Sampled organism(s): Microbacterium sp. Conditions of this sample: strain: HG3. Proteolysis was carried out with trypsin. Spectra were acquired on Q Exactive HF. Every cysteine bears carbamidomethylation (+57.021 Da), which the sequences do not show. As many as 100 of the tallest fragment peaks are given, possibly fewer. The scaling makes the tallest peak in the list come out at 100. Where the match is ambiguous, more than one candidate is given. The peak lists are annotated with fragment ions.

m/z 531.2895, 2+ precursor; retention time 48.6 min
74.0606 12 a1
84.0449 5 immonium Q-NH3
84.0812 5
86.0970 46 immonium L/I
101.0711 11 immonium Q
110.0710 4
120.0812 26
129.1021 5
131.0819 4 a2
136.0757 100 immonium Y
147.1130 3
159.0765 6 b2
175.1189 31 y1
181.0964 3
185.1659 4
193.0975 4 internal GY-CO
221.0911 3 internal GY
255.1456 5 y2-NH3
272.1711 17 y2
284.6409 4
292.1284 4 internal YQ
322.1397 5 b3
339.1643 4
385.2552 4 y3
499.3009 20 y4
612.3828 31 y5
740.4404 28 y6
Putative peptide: TGYQLNLPR
Reliability: firm, 99%
Bonds covered: 7 of 8 | Measured neutral mass: 1060.564 Da